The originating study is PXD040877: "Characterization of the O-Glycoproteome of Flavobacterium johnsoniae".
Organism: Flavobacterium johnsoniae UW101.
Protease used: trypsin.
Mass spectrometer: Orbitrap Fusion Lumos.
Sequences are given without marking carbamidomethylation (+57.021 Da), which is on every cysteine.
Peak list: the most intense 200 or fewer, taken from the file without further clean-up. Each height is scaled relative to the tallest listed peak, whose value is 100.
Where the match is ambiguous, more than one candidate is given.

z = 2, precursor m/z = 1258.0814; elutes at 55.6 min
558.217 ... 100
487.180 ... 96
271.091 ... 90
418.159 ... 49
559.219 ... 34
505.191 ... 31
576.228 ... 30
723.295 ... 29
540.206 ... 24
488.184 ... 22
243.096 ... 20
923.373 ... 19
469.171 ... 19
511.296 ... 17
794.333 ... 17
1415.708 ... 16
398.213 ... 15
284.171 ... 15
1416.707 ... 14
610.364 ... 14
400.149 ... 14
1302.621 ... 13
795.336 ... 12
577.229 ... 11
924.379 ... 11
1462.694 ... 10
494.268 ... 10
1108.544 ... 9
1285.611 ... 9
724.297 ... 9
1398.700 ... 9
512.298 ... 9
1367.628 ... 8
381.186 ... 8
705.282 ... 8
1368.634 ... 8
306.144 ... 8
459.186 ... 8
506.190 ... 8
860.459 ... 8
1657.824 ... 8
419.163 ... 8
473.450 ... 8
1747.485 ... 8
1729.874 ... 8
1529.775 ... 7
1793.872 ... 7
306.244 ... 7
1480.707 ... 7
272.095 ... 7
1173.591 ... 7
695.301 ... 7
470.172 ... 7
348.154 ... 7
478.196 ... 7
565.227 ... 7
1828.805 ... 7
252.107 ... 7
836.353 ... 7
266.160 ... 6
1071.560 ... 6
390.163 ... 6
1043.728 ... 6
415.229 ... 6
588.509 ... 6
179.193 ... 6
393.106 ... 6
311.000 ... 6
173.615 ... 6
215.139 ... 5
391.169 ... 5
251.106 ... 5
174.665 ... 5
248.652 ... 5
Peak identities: 284.171 y2, 398.213 y3, 511.296 y4, 610.364 y5, 860.459 y7, 1108.544 y9, 271.091 b2, 418.159 b3, 505.191 b4, 576.228 b5, 723.295 b6, 794.333 b7, 923.373 b8, 266.160 y2-H2O, 381.186 y3-NH3, 494.268 y4-NH3, 1173.591 y10-CH4SO, 1302.621 y11-CH4SO, 1415.708 y12-CH4SO, 1462.694 y12-NH3, 400.149 b3-H2O, 487.180 b4-H2O, 558.217 b5-H2O, 705.282 b6-H2O, 243.096 a2, 390.163 a3, 695.301 a6, 252.107 internal NH, 306.144 internal FSA, 348.154 internal FAE, 272.095 b2 isotope, 419.163 b3 isotope, 488.184 b4-H2O isotope, 506.190 b4 isotope, 512.298 y4 isotope, 559.219 b5-H2O isotope, 577.229 b5 isotope, 724.297 b6 isotope, 795.336 b7 isotope, 924.379 b8 isotope, 1416.707 y12-CH4SO isotope
Matches:
- [Delta:H(2)C(2)]-EDFSAFAEILEEM[Oxidation]TSYVLNHK (prob. 0.90)
Modified residues: an acetaldehyde adduct on the N-terminus and oxidation on M13
Error: -5.6 ppm
Share of listed intensity explained: 77%
Bond coverage: 13 of 20
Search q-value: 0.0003
Taxon: Flavobacterium johnsoniae
Order not shown by the fragments: E1-D2, I9-E12, M13-T14, S15-Y16, H20-K21